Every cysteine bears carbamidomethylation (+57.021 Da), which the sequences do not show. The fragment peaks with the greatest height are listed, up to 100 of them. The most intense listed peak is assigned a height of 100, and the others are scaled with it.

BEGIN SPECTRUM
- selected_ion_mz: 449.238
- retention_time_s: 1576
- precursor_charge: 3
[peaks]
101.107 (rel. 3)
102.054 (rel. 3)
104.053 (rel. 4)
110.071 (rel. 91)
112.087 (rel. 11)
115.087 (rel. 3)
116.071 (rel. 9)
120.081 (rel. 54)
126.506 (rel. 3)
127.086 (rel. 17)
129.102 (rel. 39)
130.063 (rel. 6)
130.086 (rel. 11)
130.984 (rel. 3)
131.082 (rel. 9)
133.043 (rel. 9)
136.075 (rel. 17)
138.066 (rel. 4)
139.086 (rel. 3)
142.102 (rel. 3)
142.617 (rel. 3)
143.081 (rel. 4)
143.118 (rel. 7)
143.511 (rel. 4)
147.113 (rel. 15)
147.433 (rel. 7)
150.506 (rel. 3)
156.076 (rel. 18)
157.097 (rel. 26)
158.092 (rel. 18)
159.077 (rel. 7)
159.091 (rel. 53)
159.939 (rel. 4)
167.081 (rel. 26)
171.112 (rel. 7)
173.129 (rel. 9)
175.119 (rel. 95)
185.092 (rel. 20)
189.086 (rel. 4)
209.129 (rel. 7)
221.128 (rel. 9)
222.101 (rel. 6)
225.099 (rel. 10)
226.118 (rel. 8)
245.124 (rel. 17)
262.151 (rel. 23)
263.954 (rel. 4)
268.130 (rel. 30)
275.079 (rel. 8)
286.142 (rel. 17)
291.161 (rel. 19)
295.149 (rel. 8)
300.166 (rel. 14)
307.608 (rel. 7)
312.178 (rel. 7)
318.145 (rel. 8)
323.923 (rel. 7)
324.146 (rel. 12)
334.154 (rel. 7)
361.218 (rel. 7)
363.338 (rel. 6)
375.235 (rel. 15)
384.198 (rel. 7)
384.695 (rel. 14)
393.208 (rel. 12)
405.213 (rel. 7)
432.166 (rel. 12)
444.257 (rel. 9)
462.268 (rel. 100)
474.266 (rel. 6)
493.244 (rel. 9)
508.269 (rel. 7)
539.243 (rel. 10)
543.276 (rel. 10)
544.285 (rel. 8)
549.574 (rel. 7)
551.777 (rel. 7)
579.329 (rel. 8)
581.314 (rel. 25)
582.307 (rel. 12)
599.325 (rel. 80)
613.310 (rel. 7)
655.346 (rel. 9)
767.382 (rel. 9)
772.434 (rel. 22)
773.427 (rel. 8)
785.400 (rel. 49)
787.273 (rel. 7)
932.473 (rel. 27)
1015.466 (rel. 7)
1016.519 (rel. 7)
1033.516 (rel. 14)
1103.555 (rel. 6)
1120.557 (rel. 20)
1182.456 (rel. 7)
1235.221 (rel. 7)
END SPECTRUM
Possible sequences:
1. KPSTFWHSISR (confidence 99%)
Observed mass: 1344.692 Da
Fragment assignments:
mz,ion
101.107,a1
110.071,immonium H
112.087,immonium R-NH3
120.081,immonium F
157.097,b3++
158.092,y1-NH3
159.091,immonium W
167.081,internal PS-H2O
175.119,y1
185.092,internal PS
189.086,internal ST
209.129,b2-NH3
225.099,internal HS
245.124,y2-NH3
262.151,y2
268.130,internal PST-H2O
286.142,internal PST
291.161,y5-H2O++
300.166,y5++
324.146,internal WH
334.154,internal FW
375.235,y3
384.198,y6-H2O++
384.695,y6-NH3++
393.208,y6++
444.257,y4-H2O
462.268,y4
551.777,y9-H2O++
581.314,y5-H2O
599.325,y5
785.400,y6
932.473,y7
1033.516,y8
1120.557,y9

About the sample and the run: Fragment ions were generated by HCD. No biological sample was used; the peptides were synthesised.